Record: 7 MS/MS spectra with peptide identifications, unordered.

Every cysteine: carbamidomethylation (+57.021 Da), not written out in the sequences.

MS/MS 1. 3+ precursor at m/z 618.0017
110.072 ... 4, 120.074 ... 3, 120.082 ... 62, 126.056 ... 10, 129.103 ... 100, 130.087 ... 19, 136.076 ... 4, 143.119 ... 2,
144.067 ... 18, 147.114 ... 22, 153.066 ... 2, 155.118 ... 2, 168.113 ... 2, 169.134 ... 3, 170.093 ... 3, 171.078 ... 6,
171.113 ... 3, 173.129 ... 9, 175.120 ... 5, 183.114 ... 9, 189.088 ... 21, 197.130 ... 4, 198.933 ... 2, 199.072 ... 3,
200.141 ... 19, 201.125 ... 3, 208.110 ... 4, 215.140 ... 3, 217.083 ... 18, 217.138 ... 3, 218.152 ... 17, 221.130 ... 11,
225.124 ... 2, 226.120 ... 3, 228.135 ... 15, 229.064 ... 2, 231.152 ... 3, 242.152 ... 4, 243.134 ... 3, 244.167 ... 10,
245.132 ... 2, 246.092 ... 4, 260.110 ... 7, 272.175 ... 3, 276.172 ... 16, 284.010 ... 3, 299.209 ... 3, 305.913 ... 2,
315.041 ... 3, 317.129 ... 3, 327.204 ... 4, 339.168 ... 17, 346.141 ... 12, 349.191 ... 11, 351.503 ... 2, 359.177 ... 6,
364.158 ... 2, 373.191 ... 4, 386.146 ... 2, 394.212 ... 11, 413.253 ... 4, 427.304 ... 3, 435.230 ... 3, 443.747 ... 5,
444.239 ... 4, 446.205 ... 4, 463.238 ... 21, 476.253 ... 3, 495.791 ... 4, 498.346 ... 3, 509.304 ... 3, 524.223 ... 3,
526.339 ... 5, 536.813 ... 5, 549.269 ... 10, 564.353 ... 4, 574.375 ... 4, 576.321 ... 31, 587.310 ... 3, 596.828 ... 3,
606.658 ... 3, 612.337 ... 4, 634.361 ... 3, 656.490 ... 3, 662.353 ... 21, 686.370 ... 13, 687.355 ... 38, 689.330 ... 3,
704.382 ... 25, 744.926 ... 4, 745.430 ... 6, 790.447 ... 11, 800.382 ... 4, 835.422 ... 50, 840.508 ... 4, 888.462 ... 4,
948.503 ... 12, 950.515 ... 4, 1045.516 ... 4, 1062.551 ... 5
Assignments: 120.082 [F immonium] | 129.103 [y1-H2O] | 130.087 [y1-NH3] | 143.119 [internal-GL-CO] | 147.114 [y1] | 171.113 [internal-GL] | 189.088 [a2] | 199.072 [b2-H2O] | 200.141 [y2-H2O] | 201.125 [y2-NH3] | 217.083 [b2] | 217.138 [internal-LM-CO] | 218.152 [y2] | 228.135 [internal-NL] | 242.152 [internal-QL] | 245.132 [internal-LM] | 246.092 [internal-NM] | 260.110 [internal-MQ] | 276.172 [internal-FK] | 299.209 [internal-KGL] | 317.129 [internal-NMA] | 346.141 [b3-H2O] | 349.191 [y3] | 359.177 [internal-NLM] | 364.158 [b3] | 373.191 [internal-LMQ] | 413.253 [internal-GLKN] | 427.304 [internal-KGLK] | 443.747 [b8-H2O++] | 444.239 [b8-NH3++] | 446.205 [y4-NH3] | 463.238 [y4] | 549.269 [b5] | 576.321 [y5] | 587.310 [y10-NH3++] | 634.361 [a6] | 662.353 [b6] | 686.370 [b12-H2O++] | 687.355 [y6-NH3] | 704.382 [y6] | 744.926 [y13++] | 745.430 [y13++ isotope] | 790.447 [b7] | 835.422 [y7] | 948.503 [y8] | 1045.516 [y9-NH3] | 1062.551 [y9]
Likeliest peptide: DTFKGLKNLMQLNMAK - 0.99
Protein's organism: Homo sapiens | Measured neutral mass: 1850.983 Da

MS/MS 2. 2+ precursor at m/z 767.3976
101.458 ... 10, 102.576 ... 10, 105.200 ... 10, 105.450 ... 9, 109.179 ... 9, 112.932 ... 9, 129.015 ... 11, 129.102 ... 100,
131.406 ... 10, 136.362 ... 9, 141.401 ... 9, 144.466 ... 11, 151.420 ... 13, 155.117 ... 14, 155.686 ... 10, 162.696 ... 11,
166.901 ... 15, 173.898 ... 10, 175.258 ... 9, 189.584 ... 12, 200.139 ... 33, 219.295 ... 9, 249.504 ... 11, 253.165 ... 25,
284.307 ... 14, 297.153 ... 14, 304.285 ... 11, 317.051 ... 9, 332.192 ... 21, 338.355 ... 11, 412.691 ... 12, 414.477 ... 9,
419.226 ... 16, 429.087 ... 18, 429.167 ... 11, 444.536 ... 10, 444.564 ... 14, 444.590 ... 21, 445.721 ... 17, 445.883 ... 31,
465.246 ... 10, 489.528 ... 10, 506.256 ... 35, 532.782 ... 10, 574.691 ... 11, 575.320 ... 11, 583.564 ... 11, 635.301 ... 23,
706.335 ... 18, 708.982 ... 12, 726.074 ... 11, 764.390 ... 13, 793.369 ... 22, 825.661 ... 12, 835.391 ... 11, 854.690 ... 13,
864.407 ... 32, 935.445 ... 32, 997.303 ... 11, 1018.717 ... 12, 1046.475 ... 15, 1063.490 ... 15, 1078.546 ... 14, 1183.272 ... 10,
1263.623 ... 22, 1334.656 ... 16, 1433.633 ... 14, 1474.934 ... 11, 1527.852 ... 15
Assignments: 129.102 [y1-H2O] | 200.139 [b2] | 253.165 [b3-H2O] | 332.192 [y3] | 419.226 [y4] | 506.256 [y5] | 635.301 [y6] | 706.335 [y7] | 793.369 [y8] | 864.407 [y9] | 935.445 [y10] | 1046.475 [y11-NH3] | 1063.490 [y11] | 1263.623 [y13] | 1334.656 [y14]
Likeliest peptide: AKASIQAASAESSGQK - 0.99
Protein's organism: Homo sapiens | Measured neutral mass: 1532.781 Da

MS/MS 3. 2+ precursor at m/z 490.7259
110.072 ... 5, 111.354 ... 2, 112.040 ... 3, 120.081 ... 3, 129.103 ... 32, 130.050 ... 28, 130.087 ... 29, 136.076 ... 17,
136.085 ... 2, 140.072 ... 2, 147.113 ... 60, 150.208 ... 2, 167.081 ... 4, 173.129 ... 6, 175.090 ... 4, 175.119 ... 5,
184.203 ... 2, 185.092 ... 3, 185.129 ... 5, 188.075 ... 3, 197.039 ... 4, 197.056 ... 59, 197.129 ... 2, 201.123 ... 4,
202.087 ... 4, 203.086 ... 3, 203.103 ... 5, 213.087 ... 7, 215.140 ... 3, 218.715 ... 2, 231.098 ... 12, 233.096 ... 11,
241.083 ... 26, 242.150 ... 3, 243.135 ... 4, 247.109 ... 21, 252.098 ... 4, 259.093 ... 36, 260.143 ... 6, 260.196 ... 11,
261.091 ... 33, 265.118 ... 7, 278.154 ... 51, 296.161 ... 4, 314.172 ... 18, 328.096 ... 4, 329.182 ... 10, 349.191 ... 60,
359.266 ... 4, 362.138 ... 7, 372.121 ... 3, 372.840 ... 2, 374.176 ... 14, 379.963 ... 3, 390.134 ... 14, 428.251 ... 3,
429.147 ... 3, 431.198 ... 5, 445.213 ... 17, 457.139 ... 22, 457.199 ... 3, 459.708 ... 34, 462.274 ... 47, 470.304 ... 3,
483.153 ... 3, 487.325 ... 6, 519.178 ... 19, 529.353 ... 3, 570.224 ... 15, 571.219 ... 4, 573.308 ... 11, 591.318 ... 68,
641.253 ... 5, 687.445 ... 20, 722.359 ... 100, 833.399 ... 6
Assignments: 129.103 [y1-H2O] | 130.087 [y1-NH3] | 147.113 [y1] | 175.090 [internal-AM-CO] | 185.129 [internal-LA] | 203.086 [internal-AM] | 215.140 [internal-EL-CO] | 231.098 [a2] | 233.096 [internal-EM-CO] | 241.083 [b2-H2O] | 243.135 [internal-EL] | 259.093 [b2] | 260.143 [y2-H2O] | 261.091 [internal-EM] | 278.154 [y2] | 296.161 [y5++] | 314.172 [internal-ELA] | 349.191 [y3] | 362.138 [a3] | 372.121 [b3-H2O] | 374.176 [internal-MEL] | 390.134 [b3] | 445.213 [internal-MELA] | 462.274 [y4] | 519.178 [b4] | 573.308 [y5-H2O] | 591.318 [y5] | 722.359 [y6] | 833.399 [y7-H2O]
Likeliest peptide: Q[Deamidated]EMELAMK - 0.99
Protein's organism: Homo sapiens | Measured neutral mass: 979.437 Da

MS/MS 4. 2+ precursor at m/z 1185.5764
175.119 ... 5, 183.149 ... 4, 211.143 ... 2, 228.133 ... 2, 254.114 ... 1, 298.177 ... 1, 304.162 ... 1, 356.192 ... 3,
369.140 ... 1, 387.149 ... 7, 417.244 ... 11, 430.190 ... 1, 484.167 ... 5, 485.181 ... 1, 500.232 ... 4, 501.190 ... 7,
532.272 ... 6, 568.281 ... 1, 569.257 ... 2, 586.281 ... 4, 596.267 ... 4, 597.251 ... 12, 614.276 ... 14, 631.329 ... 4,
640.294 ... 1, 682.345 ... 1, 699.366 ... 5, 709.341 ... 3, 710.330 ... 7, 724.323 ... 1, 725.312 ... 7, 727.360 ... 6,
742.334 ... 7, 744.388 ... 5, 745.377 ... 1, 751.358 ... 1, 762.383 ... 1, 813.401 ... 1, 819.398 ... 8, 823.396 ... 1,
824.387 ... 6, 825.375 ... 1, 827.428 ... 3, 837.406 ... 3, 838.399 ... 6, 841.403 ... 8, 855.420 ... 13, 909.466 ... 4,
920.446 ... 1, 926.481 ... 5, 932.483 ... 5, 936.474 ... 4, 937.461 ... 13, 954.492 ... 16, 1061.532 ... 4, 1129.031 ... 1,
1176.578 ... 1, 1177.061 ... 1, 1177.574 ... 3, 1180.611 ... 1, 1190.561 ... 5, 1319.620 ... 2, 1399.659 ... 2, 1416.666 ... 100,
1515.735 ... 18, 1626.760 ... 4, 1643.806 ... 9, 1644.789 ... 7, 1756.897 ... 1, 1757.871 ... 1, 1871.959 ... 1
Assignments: 175.119 [y1] | 183.149 [a2] | 211.143 [b2] | 228.133 [internal-NL] | 298.177 [b3] | 304.162 [y2] | 356.192 [internal-NLQ] | 387.149 [internal-PSSD] | 417.244 [y3] | 430.190 [internal-SDNL] | 500.232 [b5] | 501.190 [internal-PSSDN] | 532.272 [y4] | 586.281 [a6] | 596.267 [b6-H2O] | 597.251 [b6-NH3] | 614.276 [b6] | 631.329 [y5] | 699.366 [a7] | 709.341 [b7-H2O] | 710.330 [b7-NH3] | 727.360 [b7] | 762.383 [y6] | 813.401 [y14-H2O++] | 819.398 [y7] | 827.428 [a8] | 837.406 [b8-H2O] | 838.399 [b8-NH3] | 855.420 [b8] | 932.483 [y8] | 936.474 [b9-H2O] | 937.461 [b9-NH3] | 954.492 [b9] | 1061.532 [y9] | 1129.031 [y20++] | 1176.578 [p-H2O++] | 1177.061 [p-NH3++] | 1190.561 [y10] | 1319.620 [y11] | 1399.659 [y12-NH3] | 1416.666 [y12] | 1515.735 [y13] | 1626.760 [y14-NH3] | 1643.806 [y14] | 1756.897 [y15]
Likeliest peptide: LPSSDNLQVPEEELGMVDLER - 0.99
Protein's organism: Homo sapiens | Measured neutral mass: 2369.138 Da

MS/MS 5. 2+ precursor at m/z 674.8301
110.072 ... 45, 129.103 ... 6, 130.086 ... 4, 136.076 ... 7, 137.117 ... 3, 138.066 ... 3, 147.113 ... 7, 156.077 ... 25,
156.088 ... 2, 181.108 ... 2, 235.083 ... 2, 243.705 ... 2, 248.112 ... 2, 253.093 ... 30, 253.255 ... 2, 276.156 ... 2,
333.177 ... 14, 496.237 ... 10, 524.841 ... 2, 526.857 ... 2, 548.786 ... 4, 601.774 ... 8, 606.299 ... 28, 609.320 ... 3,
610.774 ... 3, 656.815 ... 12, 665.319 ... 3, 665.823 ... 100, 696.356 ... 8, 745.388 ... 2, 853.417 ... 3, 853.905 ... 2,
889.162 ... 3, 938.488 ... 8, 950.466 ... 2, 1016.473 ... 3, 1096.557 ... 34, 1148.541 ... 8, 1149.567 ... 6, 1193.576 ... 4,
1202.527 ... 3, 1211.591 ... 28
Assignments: 110.072 [H immonium] | 129.103 [y1-H2O] | 130.086 [y1-NH3] | 136.076 [Y immonium] | 147.113 [y1] | 235.083 [b2-H2O] | 253.093 [b2] | 276.156 [y2] | 333.177 [y3] | 496.237 [y4] | 548.786 [y11++] | 601.774 [b12++] | 606.299 [y12++] | 609.320 [y5] | 665.823 [p-H2O++] | 696.356 [y6] | 853.417 [b9] | 938.488 [y9] | 1016.473 [b10] | 1096.557 [y11] | 1193.576 [y12-H2O] | 1211.591 [y12]
Likeliest peptide: HN[Deamidated]GTGGKSIYGEK - 0.99
Protein's organism: Homo sapiens | Measured neutral mass: 1347.646 Da

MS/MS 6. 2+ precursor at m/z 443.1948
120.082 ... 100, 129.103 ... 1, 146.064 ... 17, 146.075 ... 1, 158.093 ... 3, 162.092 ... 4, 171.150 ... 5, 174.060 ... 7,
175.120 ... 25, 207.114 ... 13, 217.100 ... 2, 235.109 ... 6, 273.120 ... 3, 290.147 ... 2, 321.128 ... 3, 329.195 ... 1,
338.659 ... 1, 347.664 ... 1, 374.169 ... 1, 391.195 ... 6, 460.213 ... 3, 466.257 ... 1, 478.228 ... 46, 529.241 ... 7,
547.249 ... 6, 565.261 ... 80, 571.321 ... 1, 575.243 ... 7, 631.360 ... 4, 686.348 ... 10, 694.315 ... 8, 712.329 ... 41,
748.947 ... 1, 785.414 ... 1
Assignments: 120.082 [F immonium] | 146.064 [a1] | 158.093 [y1-NH3] | 174.060 [b1] | 175.120 [y1] | 207.114 [internal-FS-CO] | 217.100 [internal-FS-H2O] | 235.109 [internal-FS] | 273.120 [y2-NH3] | 290.147 [y2] | 321.128 [b2] | 347.664 [y6-H2O++] | 374.169 [y3-NH3] | 391.195 [y3] | 460.213 [y4-H2O] | 478.228 [y4] | 547.249 [y5-H2O] | 565.261 [y5] | 694.315 [y6-H2O] | 712.329 [y6]
Likeliest peptide: [Acetyl]-MFSSTDR - 0.99
Protein's organism: Homo sapiens | Measured neutral mass: 884.375 Da

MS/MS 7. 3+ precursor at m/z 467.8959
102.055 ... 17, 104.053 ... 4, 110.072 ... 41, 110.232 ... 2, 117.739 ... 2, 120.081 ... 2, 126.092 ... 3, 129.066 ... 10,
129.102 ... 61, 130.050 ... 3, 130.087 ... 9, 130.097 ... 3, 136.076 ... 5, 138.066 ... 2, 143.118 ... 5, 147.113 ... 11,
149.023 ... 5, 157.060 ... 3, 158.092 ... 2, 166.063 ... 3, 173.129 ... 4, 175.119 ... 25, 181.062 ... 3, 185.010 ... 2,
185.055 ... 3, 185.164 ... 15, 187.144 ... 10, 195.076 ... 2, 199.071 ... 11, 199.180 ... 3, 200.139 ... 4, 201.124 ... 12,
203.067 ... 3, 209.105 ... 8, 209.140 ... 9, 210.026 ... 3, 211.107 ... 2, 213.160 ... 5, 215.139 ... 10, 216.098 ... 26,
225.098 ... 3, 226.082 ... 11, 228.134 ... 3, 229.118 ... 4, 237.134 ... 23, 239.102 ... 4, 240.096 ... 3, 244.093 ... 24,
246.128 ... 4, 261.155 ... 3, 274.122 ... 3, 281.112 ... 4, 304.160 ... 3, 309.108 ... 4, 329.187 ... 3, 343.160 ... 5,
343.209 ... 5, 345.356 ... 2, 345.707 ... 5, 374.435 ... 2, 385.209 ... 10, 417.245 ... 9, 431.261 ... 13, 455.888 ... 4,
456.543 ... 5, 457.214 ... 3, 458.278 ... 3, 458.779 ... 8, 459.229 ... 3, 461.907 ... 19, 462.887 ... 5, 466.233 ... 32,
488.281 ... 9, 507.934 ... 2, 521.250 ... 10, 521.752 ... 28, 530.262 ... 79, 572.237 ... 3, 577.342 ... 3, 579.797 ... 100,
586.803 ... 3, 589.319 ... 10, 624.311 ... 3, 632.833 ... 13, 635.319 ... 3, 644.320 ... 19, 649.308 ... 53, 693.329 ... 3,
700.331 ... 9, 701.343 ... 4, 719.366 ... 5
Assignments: 102.055 [E immonium] | 158.092 [y1-NH3] | 175.119 [y1] | 200.139 [internal-VQ-CO] | 201.124 [internal-EV-CO] | 211.107 [internal-EV-H2O] | 216.098 [a2] | 226.082 [b2-H2O] | 228.134 [internal-VQ] | 229.118 [internal-EV] | 244.093 [b2] | 304.160 [y2] | 343.160 [b3] | 417.245 [y3] | 457.214 [internal-QGRD] | 466.233 [y8++] | 488.281 [y4] | 521.752 [y9-NH3++] | 530.262 [y9++] | 579.797 [y10++] | 644.320 [y11++] | 700.331 [y6-H2O] | 701.343 [p++]
Likeliest peptide: NEVQGRDDALER - 0.99
Protein's organism: Homo sapiens | Measured neutral mass: 1400.666 Da

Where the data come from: Source species: Homo sapiens. Protein cleavage by trypsin. The experiment used HCD for fragmentation.